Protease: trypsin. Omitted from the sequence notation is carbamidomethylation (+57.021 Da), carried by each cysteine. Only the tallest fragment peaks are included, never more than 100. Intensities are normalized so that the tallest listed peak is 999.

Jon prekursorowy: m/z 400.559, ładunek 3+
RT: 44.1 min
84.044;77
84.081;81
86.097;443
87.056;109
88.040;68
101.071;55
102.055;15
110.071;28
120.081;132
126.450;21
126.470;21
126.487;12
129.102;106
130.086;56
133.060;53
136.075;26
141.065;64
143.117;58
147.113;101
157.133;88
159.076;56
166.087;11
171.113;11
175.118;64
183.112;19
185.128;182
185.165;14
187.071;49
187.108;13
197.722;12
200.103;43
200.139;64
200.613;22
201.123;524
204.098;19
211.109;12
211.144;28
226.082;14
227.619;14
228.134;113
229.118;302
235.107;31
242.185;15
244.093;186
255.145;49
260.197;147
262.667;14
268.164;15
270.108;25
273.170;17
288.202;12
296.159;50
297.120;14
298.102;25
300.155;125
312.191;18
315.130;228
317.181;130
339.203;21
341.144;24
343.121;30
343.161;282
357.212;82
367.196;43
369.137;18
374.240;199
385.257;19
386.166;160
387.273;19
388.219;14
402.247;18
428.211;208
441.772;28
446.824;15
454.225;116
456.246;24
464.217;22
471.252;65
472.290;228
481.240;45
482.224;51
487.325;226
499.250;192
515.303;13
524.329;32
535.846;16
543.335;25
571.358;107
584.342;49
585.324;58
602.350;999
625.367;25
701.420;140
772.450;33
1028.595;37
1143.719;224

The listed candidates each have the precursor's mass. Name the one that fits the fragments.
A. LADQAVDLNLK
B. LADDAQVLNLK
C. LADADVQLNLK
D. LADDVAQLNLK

A, peptide LADQAVDLNLK. b and y ions matched to peaks: 11 for A, 6 for B, 6 for C and 6 for D.

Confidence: 0.99
Interpreted peaks:
84.044  immonium Q-NH3
84.081  immonium K-NH3
86.097  immonium L/I
87.056  immonium N
88.040  immonium D
101.071  immonium Q
129.102  y1-H2O
130.086  y1-NH3
143.117  internal AV-CO
147.113  y1
157.133  a2
159.076  internal AD-CO
171.113  internal AV
185.128  b2
187.071  internal AD
200.103  internal QA
200.139  internal LN-CO
201.123  internal DL-CO
228.134  internal LN
229.118  internal DL
242.185  y2-H2O
244.093  internal DQ
260.197  y2
300.155  b3
315.130  internal ADQ
343.161  internal DLN
357.212  y3-NH3
374.240  y3
386.166  internal ADQA
428.211  b4
456.246  internal DLNL
481.240  b5-H2O
482.224  b5-NH3
487.325  y4
499.250  b5
584.342  y5-H2O
585.324  y5-NH3
602.350  y5
701.420  y6
772.450  y7